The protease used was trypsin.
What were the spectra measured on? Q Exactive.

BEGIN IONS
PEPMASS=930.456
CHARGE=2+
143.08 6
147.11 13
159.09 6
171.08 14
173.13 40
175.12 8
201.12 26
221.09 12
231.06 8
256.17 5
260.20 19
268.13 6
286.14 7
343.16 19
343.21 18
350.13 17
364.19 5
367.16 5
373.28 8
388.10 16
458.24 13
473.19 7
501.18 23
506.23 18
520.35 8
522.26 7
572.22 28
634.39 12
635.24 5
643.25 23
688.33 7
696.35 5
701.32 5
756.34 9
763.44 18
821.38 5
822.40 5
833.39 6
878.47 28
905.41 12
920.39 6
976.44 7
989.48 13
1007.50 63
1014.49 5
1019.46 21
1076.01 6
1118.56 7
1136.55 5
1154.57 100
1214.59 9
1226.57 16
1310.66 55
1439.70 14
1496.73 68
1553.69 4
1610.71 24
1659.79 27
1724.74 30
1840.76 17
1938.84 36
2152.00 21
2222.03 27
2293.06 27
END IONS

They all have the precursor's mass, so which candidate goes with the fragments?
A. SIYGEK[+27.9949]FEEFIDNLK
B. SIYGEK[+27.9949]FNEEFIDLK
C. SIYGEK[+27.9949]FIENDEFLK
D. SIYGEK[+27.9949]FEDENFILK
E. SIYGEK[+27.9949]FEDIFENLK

SIYGEK[+27.9949]FEDENFILK, listed as D.

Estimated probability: 90%
Annotation: y(1) = 147.11, y(2) = 260.20, y(3) = 373.28, y(4) = 520.35, y(5) = 634.39, y(7) = 878.47, y(8) = 1007.50, y(9) = 1154.57, y(10) = 1310.66, y(11) = 1439.70, y(12) = 1496.73, y(13) = 1659.79, b(2) = 201.12, b(3) = 364.19, b(6)-18 = 688.33, a(2) = 173.13, int. YG = 221.09, int. EK[+27.9949]-18 = 268.13, int. EK[+27.9949] = 286.14, int. GEK[+27.9949] = 343.16, int. YGE = 350.13, int. YGEK[+27.9949] = 506.23